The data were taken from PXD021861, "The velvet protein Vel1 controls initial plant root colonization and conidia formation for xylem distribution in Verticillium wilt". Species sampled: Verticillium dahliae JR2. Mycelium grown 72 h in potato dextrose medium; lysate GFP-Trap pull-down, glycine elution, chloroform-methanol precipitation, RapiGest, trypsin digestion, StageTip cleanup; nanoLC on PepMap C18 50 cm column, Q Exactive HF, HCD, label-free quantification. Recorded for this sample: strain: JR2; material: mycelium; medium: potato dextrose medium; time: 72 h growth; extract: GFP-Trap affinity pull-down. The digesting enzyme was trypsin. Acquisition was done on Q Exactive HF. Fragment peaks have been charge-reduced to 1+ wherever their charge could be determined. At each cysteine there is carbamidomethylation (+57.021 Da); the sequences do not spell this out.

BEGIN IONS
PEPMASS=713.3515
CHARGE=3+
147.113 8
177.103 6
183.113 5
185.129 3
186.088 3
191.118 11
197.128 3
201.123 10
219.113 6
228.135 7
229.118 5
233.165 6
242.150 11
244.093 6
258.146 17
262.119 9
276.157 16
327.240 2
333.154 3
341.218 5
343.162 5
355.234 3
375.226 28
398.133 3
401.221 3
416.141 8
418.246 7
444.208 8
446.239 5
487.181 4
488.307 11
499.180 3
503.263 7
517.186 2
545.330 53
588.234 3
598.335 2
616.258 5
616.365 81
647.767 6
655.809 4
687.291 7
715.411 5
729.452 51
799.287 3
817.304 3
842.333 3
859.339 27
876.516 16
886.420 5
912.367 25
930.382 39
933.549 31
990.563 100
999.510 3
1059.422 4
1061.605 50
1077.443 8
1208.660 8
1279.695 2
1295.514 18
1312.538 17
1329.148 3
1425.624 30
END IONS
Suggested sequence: INDTN[Deamidated]GAGDAFAGGFLAGLVEK - 95%
Precursor error: -0.0 ppm | Matched intensity: 81% | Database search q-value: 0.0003 | Measured neutral mass: 2137.033 Da | Order not fixed by the main ion series: I1-N2, N5-G6, G8-D9
Fragment annotation: 147.113 (y1 +K), 276.157 (y2 +E), 375.226 (y3 +V), 488.307 (y4 +L), 545.330 (y5 +G), 616.365 (y6 +A), 729.452 (y7 +L), 876.516 (y8 +F), 933.549 (y9 +G), 990.563 (y10 +G), 1061.605 (y11 +A), 1208.660 (y12 +F), 1279.695 (y13 +A), 228.135 (b2 +IN), 343.162 (b3 +D), 444.208 (b4 +T), 616.258 (b6 +N[Deamidated]G), 687.291 (b7 +A), 859.339 (b9 +GD), 930.382 (b10 +A), 1077.443 (b11 +F), 258.146 (y2-H2O), 842.333 (b9-NH3), 912.367 (b10-H2O), 1059.422 (b11-H2O), 185.129 (LA internal), 186.088 (GAG internal), 191.118 (AF-CO internal), 201.123 (VE-CO internal), 219.113 (AF internal), 229.118 (VE internal), 242.150 (LAG internal), 244.093 (N[Deamidated]GA internal), 262.119 (GGF internal), 333.154 (FAGG internal), 341.218 (AGLV internal), 355.234 (LAGL internal)